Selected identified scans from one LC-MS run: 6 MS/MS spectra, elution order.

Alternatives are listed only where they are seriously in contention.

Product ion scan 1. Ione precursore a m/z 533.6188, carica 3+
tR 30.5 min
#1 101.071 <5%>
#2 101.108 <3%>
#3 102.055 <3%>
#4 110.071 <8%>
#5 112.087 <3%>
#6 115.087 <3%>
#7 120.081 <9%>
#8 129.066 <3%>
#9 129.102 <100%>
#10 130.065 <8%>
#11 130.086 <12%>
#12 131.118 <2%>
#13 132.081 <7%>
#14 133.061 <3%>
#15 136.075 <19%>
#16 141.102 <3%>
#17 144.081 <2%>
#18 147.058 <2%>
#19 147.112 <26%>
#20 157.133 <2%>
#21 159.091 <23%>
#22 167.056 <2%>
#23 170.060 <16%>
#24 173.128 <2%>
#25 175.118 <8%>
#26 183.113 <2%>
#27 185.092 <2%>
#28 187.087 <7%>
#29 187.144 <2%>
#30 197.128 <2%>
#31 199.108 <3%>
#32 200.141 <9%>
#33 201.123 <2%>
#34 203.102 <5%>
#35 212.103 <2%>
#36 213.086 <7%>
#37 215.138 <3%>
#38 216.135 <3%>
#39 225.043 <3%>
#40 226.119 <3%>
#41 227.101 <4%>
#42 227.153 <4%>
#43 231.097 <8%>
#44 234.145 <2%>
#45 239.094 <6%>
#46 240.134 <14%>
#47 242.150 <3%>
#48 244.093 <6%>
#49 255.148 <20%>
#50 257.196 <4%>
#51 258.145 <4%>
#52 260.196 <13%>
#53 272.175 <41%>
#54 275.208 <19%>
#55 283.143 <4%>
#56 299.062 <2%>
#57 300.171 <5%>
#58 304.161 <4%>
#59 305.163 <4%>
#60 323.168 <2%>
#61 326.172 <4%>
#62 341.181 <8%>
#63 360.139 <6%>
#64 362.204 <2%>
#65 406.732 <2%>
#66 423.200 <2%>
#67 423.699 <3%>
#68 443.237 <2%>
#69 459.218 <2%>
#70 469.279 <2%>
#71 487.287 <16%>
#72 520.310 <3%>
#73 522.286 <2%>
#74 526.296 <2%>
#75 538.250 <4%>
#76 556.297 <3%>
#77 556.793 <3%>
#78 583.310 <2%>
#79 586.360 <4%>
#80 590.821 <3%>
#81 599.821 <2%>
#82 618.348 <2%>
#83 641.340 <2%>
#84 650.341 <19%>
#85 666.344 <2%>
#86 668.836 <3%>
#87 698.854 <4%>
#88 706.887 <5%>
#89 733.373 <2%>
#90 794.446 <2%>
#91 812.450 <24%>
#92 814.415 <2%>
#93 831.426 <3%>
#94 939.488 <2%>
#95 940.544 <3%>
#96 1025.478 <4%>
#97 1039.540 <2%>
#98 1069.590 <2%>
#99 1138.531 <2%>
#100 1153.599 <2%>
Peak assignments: {"y1": 147.112, "y2": 275.208, "y4": 487.287, "y5": 586.360, "y7": 812.450, "y7 2+": 406.732, "y8": 940.544, "y9": 1069.590, "y10 2+": 599.821, "y11 2+": 650.341, "y12 2+": 706.887, "b2": 300.171, "b9 2+": 556.793, "y1-H2O": 129.102, "y1-NH3": 130.086, "y2-H2O": 257.196, "y4-H2O": 469.279, "y7-H2O": 794.446, "y9-H2O 2+": 526.296, "y10-H2O 2+": 590.821, "y11-H2O 2+": 641.340, "a2": 272.175, "int. PEV": 326.172, "int. PDK": 341.181, "int. TEE": 360.139, "int. PEVPD": 538.250, "int. PEVPDK": 666.344, "immonium K": 101.108, "immonium E": 102.055, "immonium W": 159.091}
Rank 1: WITEEKPEVPDKK
Conf.: firm
Calculated monoisotopic mass: 1597.8352 Da
Backbone bonds with an ion: 10 of 12
Taxon: Homo sapiens
Order not fixed by the main ion series: P7-E8, P10-D11

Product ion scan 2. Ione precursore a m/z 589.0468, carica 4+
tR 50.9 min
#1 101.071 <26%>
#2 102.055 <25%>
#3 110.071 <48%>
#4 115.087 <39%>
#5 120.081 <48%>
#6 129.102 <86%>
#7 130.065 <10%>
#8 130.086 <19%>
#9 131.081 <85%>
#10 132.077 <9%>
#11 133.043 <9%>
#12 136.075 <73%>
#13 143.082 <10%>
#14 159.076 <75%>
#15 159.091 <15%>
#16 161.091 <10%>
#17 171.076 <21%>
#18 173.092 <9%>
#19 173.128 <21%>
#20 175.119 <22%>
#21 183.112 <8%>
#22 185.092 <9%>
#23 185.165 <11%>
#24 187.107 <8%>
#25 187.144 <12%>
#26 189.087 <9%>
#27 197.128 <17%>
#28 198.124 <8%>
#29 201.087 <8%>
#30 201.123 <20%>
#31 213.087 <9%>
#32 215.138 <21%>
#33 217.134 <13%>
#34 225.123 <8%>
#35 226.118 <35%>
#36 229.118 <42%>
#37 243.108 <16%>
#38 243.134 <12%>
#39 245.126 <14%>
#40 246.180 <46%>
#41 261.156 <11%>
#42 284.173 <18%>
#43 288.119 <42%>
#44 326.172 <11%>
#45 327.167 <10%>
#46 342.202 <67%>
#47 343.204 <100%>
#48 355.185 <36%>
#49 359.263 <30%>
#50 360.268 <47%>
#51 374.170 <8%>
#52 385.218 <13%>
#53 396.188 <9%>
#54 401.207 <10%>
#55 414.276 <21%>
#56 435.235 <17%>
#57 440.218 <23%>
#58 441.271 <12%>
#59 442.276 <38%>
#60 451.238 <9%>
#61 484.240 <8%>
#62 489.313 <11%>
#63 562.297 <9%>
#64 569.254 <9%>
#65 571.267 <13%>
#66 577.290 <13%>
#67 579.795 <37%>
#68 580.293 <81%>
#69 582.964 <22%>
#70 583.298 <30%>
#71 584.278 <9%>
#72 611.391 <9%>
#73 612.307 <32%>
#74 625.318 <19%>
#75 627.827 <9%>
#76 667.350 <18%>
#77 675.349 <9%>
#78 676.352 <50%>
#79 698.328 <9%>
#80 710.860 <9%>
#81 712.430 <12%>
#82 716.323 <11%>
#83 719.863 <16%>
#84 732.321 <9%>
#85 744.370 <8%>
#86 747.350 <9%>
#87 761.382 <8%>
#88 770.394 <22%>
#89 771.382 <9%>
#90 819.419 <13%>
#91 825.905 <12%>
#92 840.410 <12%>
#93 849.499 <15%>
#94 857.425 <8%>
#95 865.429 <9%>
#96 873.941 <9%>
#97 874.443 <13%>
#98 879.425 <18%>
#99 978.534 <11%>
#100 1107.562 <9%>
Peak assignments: {"y2": 284.173, "y3": 385.218, "y5": 611.391, "y6": 712.430, "y7": 849.499, "y8": 978.534, "y9": 1107.562, "y10 2+": 627.827, "y11 2+": 676.352, "y11 3+": 451.238, "y12 2+": 719.863, "y13 2+": 770.394, "b2": 159.076, "b3": 288.119, "b4": 401.207, "y1-H2O": 129.102, "y1-NH3": 130.086, "y11-H2O 2+": 667.350, "y12-H2O 2+": 710.860, "y13-H2O 2+": 761.382, "y14-NH3 2+": 825.905, "y15-H2O 2+": 873.941, "y15-NH3 2+": 874.443, "b5-H2O": 484.240, "b6-H2O": 571.267, "a2": 131.081, "int. PQT": 327.167, "int. PFE": 374.170, "immonium Q": 101.071, "immonium E": 102.055, "immonium H": 110.071, "immonium F": 120.081}
Rank 1: SAELTSPQTSPFEEHTILTHK
Conf.: firm
Calculated monoisotopic mass: 2352.1598 Da
Backbone bonds with an ion: 14 of 20
Taxon: Homo sapiens
Order not fixed by the main ion series: S1-A2, T5-Q8, H20-K21

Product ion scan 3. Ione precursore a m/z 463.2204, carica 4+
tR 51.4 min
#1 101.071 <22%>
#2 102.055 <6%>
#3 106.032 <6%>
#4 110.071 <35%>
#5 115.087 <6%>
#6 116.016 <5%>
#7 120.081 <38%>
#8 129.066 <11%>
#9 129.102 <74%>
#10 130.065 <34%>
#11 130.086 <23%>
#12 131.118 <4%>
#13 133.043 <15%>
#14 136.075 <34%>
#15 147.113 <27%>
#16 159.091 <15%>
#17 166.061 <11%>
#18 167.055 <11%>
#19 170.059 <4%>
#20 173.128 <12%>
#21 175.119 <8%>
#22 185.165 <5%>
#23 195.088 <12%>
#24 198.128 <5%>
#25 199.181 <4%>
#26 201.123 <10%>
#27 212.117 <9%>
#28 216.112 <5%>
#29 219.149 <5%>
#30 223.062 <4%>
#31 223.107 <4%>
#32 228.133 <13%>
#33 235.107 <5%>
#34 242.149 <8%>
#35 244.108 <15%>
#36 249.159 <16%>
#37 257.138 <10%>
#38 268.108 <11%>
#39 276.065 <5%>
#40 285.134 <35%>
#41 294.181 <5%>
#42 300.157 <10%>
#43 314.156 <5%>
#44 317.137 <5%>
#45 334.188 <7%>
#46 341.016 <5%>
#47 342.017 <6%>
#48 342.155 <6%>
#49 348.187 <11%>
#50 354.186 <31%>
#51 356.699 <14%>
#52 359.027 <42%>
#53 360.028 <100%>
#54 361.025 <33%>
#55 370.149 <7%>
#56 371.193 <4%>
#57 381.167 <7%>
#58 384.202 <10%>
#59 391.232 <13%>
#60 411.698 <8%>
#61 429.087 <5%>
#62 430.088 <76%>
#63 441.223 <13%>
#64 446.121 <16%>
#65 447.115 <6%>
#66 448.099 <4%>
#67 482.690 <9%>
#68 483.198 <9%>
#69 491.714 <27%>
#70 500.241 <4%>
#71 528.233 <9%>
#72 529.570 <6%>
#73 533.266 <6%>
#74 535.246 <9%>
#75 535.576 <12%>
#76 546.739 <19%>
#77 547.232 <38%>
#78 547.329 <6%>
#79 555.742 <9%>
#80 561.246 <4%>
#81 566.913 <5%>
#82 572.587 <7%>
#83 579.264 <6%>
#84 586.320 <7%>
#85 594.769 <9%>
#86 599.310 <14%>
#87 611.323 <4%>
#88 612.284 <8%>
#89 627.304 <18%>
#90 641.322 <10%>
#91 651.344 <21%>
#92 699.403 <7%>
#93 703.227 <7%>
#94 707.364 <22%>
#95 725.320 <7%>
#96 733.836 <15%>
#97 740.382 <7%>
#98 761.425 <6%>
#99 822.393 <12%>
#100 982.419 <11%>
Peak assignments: {"y1": 147.113, "y2": 294.181, "y3": 391.232, "y4": 547.329, "y5": 707.364, "y5 2+": 354.186, "y6": 822.393, "y6 2+": 411.698, "y7": 982.419, "y7 2+": 491.714, "y8 2+": 555.742, "y9 2+": 612.284, "y11 2+": 733.836, "y12 3+": 535.246, "b3": 384.202, "b4": 441.223, "b5": 627.304, "b5 2+": 314.156, "b6": 740.382, "y1-H2O": 129.102, "y1-NH3": 130.086, "y7-NH3 2+": 483.198, "y8-H2O 2+": 546.739, "y8-NH3 2+": 547.232, "y11-NH3 2+": 725.320, "a2": 219.149, "a5": 599.310, "int. FHG": 342.155, "int. HGW": 381.167, "int. FHGW": 528.233, "immonium Q": 101.071, "immonium H": 110.071, "immonium F": 120.081, "immonium C(cam)": 133.043, "immonium W": 159.091, "y12 3+ isotope": 535.576}
Rank 1: VFHGWLQC(cam)DC(cam)RPFK
Conf.: firm
Calculated monoisotopic mass: 1848.8552 Da
Backbone bonds with an ion: 12 of 13
Taxon: Homo sapiens
Order not fixed by the main ion series: V1-F2

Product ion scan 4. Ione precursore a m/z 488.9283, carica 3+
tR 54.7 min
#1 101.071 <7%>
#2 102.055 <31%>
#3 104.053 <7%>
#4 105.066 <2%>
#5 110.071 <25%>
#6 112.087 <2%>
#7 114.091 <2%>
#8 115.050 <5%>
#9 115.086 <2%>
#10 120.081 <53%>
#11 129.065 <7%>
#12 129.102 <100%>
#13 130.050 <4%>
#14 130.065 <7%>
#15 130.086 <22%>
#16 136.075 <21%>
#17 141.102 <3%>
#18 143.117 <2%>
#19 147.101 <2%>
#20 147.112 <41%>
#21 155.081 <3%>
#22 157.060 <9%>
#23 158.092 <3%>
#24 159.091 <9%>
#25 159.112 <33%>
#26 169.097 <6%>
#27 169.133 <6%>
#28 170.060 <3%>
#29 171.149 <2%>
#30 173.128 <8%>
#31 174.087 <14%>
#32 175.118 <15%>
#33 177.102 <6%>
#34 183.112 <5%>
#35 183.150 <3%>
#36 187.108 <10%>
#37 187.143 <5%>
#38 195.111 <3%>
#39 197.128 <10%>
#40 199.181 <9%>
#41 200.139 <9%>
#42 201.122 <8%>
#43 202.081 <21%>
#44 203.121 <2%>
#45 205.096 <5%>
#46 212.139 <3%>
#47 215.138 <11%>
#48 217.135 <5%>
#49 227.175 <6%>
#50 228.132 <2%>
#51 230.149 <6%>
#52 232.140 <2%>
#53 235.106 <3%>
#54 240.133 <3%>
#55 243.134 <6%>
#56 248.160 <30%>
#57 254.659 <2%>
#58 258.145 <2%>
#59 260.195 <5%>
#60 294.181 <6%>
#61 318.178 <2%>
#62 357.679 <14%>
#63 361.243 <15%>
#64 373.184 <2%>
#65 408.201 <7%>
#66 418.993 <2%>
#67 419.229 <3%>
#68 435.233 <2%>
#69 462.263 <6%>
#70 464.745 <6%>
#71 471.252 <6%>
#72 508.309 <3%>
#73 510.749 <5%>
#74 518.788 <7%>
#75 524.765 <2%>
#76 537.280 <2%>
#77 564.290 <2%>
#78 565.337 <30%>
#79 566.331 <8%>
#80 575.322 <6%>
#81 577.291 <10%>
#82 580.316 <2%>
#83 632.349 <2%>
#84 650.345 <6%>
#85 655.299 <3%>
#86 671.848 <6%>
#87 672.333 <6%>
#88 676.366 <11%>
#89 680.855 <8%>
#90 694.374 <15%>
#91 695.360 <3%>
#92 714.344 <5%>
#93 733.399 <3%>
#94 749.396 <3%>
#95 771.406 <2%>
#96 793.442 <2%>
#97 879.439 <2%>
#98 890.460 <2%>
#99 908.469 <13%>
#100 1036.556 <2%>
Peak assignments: {"y1": 147.112, "y2": 248.160, "y3": 361.243, "y4": 508.309, "y4 2+": 254.659, "y5": 565.337, "y6": 694.374, "y7": 793.442, "y8": 908.469, "y9": 1036.556, "y9 2+": 518.788, "y10 2+": 575.322, "y11 2+": 632.349, "b2": 202.081, "b6": 672.333, "y1-H2O": 129.102, "y1-NH3": 130.086, "y2-H2O": 230.149, "y6-H2O": 676.366, "y8-H2O": 890.460, "b6-NH3": 655.299, "a2": 174.087, "int. GFL": 318.178, "int. GFLT": 419.229, "int. NLKD": 471.252, "immonium E": 102.055, "immonium F": 120.081}
Rank 1: NSNLKDVEGFLTK
Conf.: firm
Calculated monoisotopic mass: 1463.7620 Da
Backbone bonds with an ion: 11 of 12
Taxon: Homo sapiens
Order not fixed by the main ion series: N1-S2

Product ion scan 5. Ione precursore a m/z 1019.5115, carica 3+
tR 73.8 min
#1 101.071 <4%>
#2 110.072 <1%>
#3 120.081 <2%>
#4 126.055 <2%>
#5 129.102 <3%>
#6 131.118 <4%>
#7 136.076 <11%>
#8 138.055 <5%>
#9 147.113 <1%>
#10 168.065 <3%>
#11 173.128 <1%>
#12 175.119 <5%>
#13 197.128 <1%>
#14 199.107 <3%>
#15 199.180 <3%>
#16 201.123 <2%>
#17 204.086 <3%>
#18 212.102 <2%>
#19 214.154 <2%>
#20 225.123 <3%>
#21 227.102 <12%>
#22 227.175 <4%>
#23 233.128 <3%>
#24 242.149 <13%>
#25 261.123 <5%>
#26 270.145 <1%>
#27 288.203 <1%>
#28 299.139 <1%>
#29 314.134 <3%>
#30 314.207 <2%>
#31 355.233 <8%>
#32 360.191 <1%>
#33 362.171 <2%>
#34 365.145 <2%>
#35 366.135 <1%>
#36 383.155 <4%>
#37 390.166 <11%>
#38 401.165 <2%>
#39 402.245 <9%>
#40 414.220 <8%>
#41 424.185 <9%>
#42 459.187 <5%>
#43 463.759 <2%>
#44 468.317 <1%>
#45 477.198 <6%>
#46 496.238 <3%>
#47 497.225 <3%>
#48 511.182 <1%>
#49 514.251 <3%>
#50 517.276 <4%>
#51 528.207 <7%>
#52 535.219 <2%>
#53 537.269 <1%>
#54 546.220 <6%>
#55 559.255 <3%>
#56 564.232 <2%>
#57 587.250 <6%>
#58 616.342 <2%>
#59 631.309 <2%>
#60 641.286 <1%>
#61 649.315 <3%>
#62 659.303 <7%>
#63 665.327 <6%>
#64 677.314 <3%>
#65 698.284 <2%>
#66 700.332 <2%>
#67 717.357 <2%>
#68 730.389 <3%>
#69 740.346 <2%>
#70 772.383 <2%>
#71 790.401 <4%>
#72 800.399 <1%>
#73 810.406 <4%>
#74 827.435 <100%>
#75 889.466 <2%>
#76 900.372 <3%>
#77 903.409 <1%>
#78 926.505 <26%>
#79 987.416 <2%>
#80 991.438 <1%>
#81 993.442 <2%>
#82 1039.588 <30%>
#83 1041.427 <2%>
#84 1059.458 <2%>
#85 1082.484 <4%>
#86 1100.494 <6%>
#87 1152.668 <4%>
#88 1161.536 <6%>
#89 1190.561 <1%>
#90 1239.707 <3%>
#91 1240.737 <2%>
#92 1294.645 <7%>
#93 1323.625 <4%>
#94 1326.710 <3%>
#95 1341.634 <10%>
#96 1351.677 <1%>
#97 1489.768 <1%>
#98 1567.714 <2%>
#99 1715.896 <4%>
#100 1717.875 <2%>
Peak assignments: {"y1": 175.119, "y2": 288.203, "y3": 402.245, "y4": 517.276, "y5": 616.342, "y6": 730.389, "y7": 827.435, "y7 2+": 414.220, "y8": 926.505, "y8 2+": 463.759, "y9": 1039.588, "y10": 1152.668, "y11": 1239.707, "y15": 1715.896, "b2": 242.149, "b5": 665.327, "b11": 1341.634, "b13": 1567.714, "y7-NH3": 810.406, "b2-NH3": 225.123, "b11-H2O": 1323.625, "a2": 214.154, "int. SI-CO": 173.128, "int. VP": 197.128, "int. PT": 199.107, "int. IL-CO": 199.180, "int. SI": 201.123, "int. PN": 212.102, "int. PE": 227.102, "int. IL": 227.175, "int. PY-CO": 233.128, "int. PY": 261.123, "int. PTD": 314.134, "int. SIL": 314.207, "int. YPT": 362.171, "int. PEY": 390.166, "int. PTDS": 401.165, "int. PYY": 424.185, "int. YPTD": 477.198, "int. PTDSI": 514.251, "int. PEYSS": 564.232, "int. PYYY": 587.250, "int. PEYSSI": 677.314, "immonium Q": 101.071, "immonium Y": 136.076}
Rank 1: LQPYYYPTDSIPEYSSILVPNVDNIR
Conf.: firm
Calculated monoisotopic mass: 3055.5179 Da
Backbone bonds with an ion: 15 of 25
Taxon: Homo sapiens
Order not fixed by the main ion series: L1-Q2, P3-Y5, Y6-I11, P12-E13, Y14-S15

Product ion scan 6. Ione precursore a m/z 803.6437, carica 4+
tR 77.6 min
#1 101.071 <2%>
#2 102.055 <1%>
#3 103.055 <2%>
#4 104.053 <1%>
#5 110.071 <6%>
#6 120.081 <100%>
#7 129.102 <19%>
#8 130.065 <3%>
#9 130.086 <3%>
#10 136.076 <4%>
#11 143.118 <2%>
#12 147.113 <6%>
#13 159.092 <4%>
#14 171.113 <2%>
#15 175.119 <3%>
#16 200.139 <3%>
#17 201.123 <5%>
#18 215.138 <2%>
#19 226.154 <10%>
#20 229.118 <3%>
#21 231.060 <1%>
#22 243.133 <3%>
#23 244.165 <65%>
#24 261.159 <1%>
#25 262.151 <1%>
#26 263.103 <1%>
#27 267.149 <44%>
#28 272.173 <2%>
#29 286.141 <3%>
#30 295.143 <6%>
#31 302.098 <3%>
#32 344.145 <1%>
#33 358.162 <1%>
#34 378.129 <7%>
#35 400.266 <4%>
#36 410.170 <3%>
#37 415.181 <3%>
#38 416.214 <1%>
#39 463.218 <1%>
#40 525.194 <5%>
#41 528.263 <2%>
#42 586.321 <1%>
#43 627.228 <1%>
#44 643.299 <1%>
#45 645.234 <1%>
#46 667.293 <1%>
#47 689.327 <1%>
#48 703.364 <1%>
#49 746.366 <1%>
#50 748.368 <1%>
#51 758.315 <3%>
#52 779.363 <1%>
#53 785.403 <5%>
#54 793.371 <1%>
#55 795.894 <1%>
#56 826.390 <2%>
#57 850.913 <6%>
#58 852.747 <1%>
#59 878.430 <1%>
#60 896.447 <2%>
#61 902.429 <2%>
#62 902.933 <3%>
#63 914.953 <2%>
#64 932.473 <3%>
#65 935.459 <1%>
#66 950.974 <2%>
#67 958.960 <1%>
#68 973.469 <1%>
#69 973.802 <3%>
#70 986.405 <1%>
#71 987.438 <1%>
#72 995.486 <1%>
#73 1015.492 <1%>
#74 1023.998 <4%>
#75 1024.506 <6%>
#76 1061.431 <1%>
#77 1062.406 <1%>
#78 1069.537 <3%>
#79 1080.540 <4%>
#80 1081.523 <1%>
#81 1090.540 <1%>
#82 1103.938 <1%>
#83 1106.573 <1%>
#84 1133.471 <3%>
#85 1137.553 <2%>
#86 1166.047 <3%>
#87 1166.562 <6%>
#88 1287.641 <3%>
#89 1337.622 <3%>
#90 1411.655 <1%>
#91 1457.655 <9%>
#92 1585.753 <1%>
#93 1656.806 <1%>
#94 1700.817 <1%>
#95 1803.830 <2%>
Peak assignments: {"y1": 147.113, "y2": 244.165, "y4": 416.214, "y6": 586.321, "y8": 785.403, "y9": 932.473, "y10": 1069.537, "y15": 1700.817, "y15 2+": 850.913, "y16 2+": 914.953, "y18 2+": 1023.998, "y19 2+": 1080.540, "y23 2+": 1287.641, "y24 3+": 896.447, "b2": 295.143, "b3": 410.170, "b4": 525.194, "y1-H2O": 129.102, "y1-NH3": 130.086, "y2-H2O": 226.154, "y14-H2O": 1585.753, "y14-H2O 2+": 793.371, "y18-NH3 2+": 1015.492, "b14-H2O 2+": 795.894, "a2": 267.149, "int. LG-CO": 143.118, "int. LG": 171.113, "int. AK": 200.139, "int. DL-CO": 201.123, "int. EL-CO": 215.138, "int. DL": 229.118, "int. DD": 231.060, "int. EL": 243.133, "int. LF": 261.159, "int. FD": 263.103, "int. DLG": 286.141, "int. GDE": 302.098, "int. DDL": 344.145, "int. DEL": 358.162, "int. FDD": 378.129, "int. LGDE": 415.181, "immonium Q": 101.071, "immonium E": 102.055, "immonium H": 110.071, "immonium F": 120.081, "y18 2+ isotope": 1024.506}
Rank 1: FFDDLGDELLFAKPNIFC(cam)HFAQGIGDPK
Conf.: firm
Calculated monoisotopic mass: 3210.5485 Da
Backbone bonds with an ion: 15 of 27
Taxon: Homo sapiens
Order not fixed by the main ion series: G6-L9, F11-A12, P14-C18, A21-Q22, G23-I24, G25-D26

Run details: The sample was obtained from Homo sapiens. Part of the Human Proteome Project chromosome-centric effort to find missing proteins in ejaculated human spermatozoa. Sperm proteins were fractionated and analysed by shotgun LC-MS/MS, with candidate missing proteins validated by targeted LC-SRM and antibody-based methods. Recorded for this sample: material: ejaculated spermatozoa. The proteins were cleaved with trypsin. Method used for fragmentation: HCD.